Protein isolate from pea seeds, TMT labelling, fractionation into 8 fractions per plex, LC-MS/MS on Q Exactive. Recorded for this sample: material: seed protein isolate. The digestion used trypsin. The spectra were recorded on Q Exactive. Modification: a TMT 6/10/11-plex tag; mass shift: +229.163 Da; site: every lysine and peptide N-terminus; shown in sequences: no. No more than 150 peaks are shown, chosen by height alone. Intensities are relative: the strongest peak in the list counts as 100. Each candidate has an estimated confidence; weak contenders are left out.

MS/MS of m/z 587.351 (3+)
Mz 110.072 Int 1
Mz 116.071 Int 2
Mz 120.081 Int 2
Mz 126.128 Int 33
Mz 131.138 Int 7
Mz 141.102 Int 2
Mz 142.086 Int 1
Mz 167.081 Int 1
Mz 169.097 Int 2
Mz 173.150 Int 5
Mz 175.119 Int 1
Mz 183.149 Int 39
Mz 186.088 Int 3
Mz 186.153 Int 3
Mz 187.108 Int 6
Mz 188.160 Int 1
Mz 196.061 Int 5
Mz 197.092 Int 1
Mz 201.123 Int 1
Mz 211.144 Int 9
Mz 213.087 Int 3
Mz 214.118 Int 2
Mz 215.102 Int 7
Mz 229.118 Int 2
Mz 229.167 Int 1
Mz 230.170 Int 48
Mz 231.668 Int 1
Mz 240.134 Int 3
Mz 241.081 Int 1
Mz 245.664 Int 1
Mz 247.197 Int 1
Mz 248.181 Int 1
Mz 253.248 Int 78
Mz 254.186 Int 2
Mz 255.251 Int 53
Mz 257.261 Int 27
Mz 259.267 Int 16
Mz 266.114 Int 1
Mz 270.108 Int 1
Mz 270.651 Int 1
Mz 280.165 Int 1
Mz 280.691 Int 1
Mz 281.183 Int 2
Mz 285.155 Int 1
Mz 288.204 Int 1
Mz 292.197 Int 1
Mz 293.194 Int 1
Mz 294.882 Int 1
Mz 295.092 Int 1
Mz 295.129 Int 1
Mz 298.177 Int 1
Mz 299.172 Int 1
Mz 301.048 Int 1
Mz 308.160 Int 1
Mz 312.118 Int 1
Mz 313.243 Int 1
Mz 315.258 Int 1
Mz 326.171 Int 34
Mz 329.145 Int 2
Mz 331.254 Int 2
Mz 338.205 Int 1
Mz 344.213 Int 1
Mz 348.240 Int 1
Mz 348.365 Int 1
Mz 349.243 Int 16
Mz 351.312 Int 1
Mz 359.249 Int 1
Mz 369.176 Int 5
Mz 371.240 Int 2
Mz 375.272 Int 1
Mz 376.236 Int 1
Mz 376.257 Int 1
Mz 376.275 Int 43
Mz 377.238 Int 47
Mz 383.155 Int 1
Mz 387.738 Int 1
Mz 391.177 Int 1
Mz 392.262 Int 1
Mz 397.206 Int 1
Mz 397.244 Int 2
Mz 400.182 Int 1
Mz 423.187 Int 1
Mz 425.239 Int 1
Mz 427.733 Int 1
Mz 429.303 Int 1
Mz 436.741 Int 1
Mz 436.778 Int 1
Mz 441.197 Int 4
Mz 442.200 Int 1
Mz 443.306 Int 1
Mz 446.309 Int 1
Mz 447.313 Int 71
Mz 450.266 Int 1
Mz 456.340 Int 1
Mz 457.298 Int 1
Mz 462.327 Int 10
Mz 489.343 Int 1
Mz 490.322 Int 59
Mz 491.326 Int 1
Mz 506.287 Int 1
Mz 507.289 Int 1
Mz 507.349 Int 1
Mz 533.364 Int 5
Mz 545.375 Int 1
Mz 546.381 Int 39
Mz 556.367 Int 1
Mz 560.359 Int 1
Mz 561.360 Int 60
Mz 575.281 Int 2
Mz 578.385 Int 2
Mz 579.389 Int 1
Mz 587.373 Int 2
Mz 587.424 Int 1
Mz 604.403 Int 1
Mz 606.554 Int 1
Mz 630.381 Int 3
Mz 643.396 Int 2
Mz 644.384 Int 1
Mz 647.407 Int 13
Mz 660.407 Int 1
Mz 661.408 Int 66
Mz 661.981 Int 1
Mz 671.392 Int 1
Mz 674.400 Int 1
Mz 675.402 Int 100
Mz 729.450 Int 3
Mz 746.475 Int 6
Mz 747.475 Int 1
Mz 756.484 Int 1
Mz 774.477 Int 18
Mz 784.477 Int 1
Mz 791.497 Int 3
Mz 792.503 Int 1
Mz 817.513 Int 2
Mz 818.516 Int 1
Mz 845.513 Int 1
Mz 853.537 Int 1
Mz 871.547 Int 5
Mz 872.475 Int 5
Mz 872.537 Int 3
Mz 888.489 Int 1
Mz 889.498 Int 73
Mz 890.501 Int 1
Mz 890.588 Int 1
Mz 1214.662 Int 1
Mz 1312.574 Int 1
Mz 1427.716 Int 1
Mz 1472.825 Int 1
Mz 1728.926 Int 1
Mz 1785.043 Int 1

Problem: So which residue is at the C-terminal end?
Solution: Lysine (K)

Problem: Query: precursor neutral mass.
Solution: 1759.031 Da, which is the difference m/z − 1.00728 multiplied by 3.

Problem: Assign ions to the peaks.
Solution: 120.081 imm. F, 126.128 reporter, 131.138 reporter, 183.149 int PI-28, 186.088 int AN, 187.108 int VD-28, 201.123 int ID-28, 211.144 int PI, 213.087 int DP, 214.118 int NV, 215.102 int VD, 229.118 int ID, 230.170 whole tag, 285.155 int ANV, 299.172 int LAN, 326.171 int DPI, 329.145 int NVD, 349.243 a1, 359.249 y1-17, 376.275 y1, 377.238 b1, 400.182 int ANVD, 425.239 int VDPI, 429.303 y2-18, 441.197 int DPID, 442.200 int DPID M+1, 447.313 y2, 462.327 a2, 490.322 b2, 491.326 b2 M+1, 533.364 a3, 546.381 y3, 561.360 b3, 643.396 y4-18, 644.384 y4-17, 647.407 a4, 661.408 y4, 675.402 b4, 746.475 a5, 747.475 a5 M+1, 756.484 y5-18, 774.477 b5, 853.537 y6-18, 871.547 y6, 872.475 b6-17, 889.498 b6, 890.501 b6 M+1, 1214.662 b9

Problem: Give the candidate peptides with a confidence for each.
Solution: FLANVDPIDVAK
Conf.: high, 99%

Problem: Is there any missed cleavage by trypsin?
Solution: There are none.